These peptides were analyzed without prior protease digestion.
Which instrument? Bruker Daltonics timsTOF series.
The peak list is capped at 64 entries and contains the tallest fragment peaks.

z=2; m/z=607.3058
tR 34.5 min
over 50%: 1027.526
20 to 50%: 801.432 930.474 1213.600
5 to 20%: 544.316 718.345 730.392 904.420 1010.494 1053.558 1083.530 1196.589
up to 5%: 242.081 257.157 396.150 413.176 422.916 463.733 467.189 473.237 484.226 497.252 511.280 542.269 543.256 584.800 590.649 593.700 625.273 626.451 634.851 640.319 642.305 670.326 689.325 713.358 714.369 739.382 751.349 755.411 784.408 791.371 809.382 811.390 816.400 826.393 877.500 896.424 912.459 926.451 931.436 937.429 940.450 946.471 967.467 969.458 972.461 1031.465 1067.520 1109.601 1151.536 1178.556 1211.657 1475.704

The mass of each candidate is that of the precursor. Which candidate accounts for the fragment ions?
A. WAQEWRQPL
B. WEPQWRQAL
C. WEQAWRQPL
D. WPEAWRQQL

D (WPEAWRQQL). Matched fragment ions of the b and y series: 2 for A, 3 for B, 2 for C and 7 for D.

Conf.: very high, 99%
Interpreted peaks: 544.316 y4 | 730.392 y5 +W | 801.432 y6 +A | 930.474 y7 +E | 1027.526 y8 +P | 413.176 b3 +WPE | 826.393 b6 +AWR | 784.408 y6-NH3 | 912.459 y7-H2O | 1010.494 y8-NH3 | 937.429 b7-NH3 | 1213.600 precursor | 543.256 internal-EAWR | 640.319 internal-PEAWR